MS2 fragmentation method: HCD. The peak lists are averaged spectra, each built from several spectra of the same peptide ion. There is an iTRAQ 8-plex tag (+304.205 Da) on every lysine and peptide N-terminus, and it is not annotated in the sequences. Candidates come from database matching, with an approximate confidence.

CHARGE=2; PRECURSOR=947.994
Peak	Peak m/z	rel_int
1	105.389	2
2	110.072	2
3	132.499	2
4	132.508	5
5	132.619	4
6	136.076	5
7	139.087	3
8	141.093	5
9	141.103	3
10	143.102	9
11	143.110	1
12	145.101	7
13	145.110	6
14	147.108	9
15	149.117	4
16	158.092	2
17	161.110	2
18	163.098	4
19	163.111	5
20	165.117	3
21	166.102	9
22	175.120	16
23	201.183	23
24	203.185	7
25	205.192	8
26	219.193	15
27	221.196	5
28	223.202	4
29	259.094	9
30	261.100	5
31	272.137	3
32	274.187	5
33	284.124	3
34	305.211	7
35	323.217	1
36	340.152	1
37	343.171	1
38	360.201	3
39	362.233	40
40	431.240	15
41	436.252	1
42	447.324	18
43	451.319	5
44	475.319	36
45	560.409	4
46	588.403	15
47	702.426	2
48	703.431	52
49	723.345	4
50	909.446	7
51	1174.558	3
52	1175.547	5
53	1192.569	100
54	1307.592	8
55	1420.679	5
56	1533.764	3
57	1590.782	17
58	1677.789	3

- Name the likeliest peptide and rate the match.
  GLIDPGESVYEAANR, confident

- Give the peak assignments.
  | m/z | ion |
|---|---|
| 136.076 | immonium Y |
| 158.092 | y_1-NH3 |
| 175.120 | y_1 |
| 272.137 | y_2-NH3 |
| 284.124 | int(PGE) |
| 305.211 | intact tag |
| 343.171 | y_3-NH3 |
| 360.201 | y_3 |
| 362.233 | b_1 |
| 431.240 | y_4 |
| 447.324 | a_2 |
| 475.319 | b_2 |
| 560.409 | a_3 |
| 588.403 | b_3 |
| 703.431 | b_4 |
| 723.345 | y_6 |
| 909.446 | y_8 |
| 1174.558 | y_11-H2O |
| 1175.547 | y_11-NH3 |
| 1192.569 | y_11 |
| 1307.592 | y_12 |
| 1420.679 | y_13 |
| 1533.764 | y_14 |

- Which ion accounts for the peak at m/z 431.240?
  mz=431.240; ion=y_4; description=the last 4 residues (AANR), charge 1+

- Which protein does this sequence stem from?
  ADP compounds hydrolase NudE (nudE, P45799), residues 80 to 94.